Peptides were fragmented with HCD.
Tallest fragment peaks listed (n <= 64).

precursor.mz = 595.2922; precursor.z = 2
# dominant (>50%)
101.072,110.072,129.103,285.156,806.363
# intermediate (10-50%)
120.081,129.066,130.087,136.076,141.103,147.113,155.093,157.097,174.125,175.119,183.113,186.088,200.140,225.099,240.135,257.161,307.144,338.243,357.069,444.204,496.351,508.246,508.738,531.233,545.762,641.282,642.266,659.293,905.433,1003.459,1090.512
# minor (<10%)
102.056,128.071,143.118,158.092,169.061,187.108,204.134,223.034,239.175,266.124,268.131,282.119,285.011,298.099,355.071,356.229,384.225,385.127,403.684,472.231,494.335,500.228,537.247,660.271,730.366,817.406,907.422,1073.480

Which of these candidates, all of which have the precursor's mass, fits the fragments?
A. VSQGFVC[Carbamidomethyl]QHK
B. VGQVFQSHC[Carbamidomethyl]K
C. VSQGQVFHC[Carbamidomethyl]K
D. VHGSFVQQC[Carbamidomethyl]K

Answer: B
b and y ions that find a matching peak: 5 for A, 13 for B, 7 for C and 4 for D.

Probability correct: 99%
Peaks accounted for:
806.363: y6+
285.156: b3+
101.072: imm. Q
129.103: a2+
110.072: imm. H
186.088: int. GQ
905.433: y7+
307.144: y2+
531.233: y4+
147.113: y1+
444.204: y3+
157.097: b2+
659.293: y5+
508.738: y8-NH3++
120.081: imm. F
1090.512: y9+
642.266: y5-NH3+
508.246: y8-H2O++
130.087: y1-NH3+
545.762: y9++
257.161: a3+
225.099: int. SH
641.282: y5-H2O+
384.225: b4+
1073.480: y9-NH3+
356.229: a4+
500.228: int. FQSH
158.092: int. GQ-CO
298.099: int. HC[Carbamidomethyl]
537.247: y9-NH3++
268.131: b3-NH3+
403.684: y6++
385.127: int. SHC[Carbamidomethyl]